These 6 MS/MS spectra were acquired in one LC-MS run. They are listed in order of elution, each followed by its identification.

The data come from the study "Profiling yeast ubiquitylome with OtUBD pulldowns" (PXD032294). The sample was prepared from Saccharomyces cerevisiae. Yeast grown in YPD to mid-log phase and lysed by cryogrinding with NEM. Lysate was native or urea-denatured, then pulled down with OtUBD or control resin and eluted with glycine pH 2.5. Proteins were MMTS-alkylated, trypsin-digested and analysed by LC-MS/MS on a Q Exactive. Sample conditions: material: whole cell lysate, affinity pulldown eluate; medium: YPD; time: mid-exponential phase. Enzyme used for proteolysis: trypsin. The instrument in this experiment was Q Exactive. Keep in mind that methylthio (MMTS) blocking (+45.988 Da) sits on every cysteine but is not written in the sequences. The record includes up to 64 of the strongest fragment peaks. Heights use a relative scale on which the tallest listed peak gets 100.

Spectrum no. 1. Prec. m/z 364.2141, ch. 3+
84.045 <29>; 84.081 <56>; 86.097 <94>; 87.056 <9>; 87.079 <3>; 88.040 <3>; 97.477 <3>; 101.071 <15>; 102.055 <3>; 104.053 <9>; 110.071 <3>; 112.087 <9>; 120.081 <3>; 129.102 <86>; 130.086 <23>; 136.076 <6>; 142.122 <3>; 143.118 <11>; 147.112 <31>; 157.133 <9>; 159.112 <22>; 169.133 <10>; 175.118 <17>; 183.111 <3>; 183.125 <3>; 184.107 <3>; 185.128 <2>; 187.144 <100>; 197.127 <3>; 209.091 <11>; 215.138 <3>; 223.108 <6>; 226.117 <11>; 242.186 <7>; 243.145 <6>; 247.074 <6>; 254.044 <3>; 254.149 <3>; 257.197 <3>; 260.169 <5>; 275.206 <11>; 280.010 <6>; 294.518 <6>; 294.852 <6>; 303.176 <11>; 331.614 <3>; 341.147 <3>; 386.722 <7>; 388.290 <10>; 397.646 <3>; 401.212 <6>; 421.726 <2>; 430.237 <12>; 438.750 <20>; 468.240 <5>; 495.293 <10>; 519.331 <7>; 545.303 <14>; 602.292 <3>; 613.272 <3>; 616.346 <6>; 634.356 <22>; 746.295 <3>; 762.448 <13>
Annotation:
y1 +K 147.112
y2 +K 275.206
y3 +L 388.290
y4 +M 519.331
y4^2 260.169
y5 +D 634.356
y6 +K 762.448
y7^2 +N 438.750
y8^2 +L 495.293
b2 +TL 215.138
y1-H2O 129.102
y1-NH3 130.086
y2-H2O 257.197
y5-H2O 616.346
y7-NH3^2 430.237
b2-H2O 197.127
a2 187.144
LK internal 242.186
NK internal 243.145
DM internal 247.074
imm(K-NH3) 84.081
imm(L/I) 86.097
imm(N) 87.056
imm(D) 88.040
imm(M) 104.053
Candidates, best first:
1. TLNKDMLKK - 0.99
Molecular formula: C47H87N13O14S

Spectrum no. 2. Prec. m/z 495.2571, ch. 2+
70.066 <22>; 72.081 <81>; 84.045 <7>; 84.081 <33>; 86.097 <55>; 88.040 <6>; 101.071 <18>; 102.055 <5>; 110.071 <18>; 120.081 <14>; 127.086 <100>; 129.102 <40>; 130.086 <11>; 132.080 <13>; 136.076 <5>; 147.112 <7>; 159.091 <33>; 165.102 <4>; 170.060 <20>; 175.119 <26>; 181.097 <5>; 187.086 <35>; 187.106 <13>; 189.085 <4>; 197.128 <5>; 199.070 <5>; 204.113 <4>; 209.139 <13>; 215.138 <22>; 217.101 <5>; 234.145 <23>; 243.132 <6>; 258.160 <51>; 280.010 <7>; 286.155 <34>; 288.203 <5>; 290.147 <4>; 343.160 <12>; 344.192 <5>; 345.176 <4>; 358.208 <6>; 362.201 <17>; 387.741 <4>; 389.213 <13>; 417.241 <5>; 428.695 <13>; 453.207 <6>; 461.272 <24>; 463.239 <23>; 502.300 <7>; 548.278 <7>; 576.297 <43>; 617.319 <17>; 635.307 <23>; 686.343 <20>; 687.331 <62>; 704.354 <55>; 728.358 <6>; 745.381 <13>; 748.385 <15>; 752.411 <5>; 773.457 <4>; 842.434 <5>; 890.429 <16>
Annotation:
y1 +K 147.112
y2 +S 234.145
y3 +Q 362.201
y4 +V 461.272
y5 +D 576.297
y6 +Q 704.354
y7 +W 890.429
b2 +VW 286.155
y1-H2O 129.102
y1-NH3 130.086
y3-H2O 344.192
y3-NH3 345.176
y6-H2O 686.343
y6-NH3 687.331
a2 258.160
QDV internal 343.160
imm(V) 72.081
imm(Q-NH3) 84.045
imm(K-NH3) 84.081
imm(D) 88.040
imm(Q) 101.071
imm(W) 159.091
Candidates, best first:
1. VWQDVQSK - 0.99
Molecular formula: C44H68N12O14

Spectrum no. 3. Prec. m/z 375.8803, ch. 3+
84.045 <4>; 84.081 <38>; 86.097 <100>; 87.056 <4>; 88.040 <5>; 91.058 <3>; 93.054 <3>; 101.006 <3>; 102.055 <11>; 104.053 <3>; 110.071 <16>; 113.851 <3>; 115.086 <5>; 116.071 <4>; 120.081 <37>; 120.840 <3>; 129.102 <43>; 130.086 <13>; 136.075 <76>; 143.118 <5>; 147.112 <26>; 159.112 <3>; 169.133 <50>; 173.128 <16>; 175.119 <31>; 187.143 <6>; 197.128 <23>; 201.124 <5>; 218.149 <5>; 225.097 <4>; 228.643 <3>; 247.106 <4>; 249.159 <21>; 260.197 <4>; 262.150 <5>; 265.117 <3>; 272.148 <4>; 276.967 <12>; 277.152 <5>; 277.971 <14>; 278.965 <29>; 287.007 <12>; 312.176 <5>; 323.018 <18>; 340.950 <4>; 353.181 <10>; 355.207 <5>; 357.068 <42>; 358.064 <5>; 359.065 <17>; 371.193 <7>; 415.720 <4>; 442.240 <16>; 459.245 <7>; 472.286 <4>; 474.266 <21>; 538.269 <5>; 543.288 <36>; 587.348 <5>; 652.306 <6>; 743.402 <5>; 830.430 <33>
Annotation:
y1 +K 147.112
y2 +A 218.149
y3 +H 355.207
y4 +S 442.240
y5 +T 543.288
y5^2 272.148
y7 +SI 743.402
y8 +S 830.430
y8^2 415.720
b2 +VP 197.128
y1-H2O 129.102
y1-NH3 130.086
y2-NH3 201.124
a2 169.133
PVSS internal 371.193
imm(K-NH3) 84.081
imm(L/I) 86.097
imm(H) 110.071
Candidates, best first:
1. VPVSSITSHAK - 0.99
Molecular formula: C49H84N14O16

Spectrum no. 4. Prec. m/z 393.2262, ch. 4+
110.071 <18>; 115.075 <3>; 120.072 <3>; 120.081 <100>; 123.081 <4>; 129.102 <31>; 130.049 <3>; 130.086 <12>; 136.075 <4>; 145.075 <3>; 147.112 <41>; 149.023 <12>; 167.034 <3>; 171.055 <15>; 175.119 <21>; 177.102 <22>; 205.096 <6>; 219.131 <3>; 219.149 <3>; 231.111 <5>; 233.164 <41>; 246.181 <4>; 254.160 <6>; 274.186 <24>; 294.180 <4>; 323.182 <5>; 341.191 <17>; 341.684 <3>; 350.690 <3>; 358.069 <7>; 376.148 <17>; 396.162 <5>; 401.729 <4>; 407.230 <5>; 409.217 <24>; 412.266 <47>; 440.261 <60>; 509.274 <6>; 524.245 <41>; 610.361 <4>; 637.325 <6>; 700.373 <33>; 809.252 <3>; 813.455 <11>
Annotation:
y1 +K 147.112
y7 700.373
y7^2 350.690
y8 +L 813.455
y8^2 407.230
y10^2 +GF 509.274
b2 +RP 254.160
b3 +S 341.191
b4 +V 440.261
b6 +IG 610.361
y1-H2O 129.102
y1-NH3 130.086
y7-H2O^2 341.684
b3-H2O 323.182
a4 412.266
GF-CO internal 177.102
GF internal 205.096
imm(H) 110.071
imm(F) 120.081
Candidates, best first:
1. RPSVIGFLSGHKGSK - 0.99
Molecular formula: C70H116N22O19

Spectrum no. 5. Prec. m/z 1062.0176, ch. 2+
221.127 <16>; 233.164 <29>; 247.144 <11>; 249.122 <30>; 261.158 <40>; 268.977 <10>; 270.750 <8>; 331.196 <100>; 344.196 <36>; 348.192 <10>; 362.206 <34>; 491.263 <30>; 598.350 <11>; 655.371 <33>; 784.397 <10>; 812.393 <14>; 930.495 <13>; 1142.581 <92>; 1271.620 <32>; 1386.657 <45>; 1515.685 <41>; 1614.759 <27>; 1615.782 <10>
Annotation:
y3 +PSK 331.196
y6 +GPI 598.350
y7 +G 655.371
y9 +FQ 930.495
y11 +PD 1142.581
y12 +E 1271.620
y13 +D 1386.657
y14 +E 1515.685
y15 +V 1614.759
b2 +FL 261.158
b3 +T 362.206
b3-H2O 344.196
b4-H2O 491.263
a2 233.164
TF-CO internal 221.127
FV internal 247.144
TF internal 249.122
TFV internal 348.192
Candidates, best first:
1. FLTFVEDEPDFQGGPIPSK - 0.99
Molecular formula: C99H143N21O31

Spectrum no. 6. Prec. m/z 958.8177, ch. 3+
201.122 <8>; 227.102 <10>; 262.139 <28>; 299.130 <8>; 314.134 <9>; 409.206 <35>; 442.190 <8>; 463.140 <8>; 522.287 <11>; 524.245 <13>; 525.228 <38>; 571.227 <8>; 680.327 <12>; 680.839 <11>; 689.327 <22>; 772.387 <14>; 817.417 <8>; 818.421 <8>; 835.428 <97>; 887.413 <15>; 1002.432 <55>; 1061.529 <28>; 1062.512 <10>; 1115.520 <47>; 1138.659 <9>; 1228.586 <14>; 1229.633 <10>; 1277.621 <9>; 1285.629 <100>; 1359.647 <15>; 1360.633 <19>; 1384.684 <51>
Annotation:
y2 +DK 262.139
y3 +F 409.206
y4 +L 522.287
y6 +SY 772.387
y7 +D 887.413
y8 +D 1002.432
y9 +L 1115.520
y10 +L 1228.586
y11 +G 1285.629
y12 +V 1384.684
b5 524.245
b8 +PTI 835.428
b10 +PE 1061.529
b13^2 +SQT 689.327
b8-H2O 817.417
b13-H2O 1359.647
b13-NH3 1360.633
b13-H2O^2 680.327
a2 201.122
PE internal 227.102
PES internal 314.134
PESQ internal 442.190
b8-H2O isotope 818.421
Candidates, best first:
1. DIASHPTIPESQTIVGLLDDSYLFDK - 0.99
Molecular formula: C129H200N30O44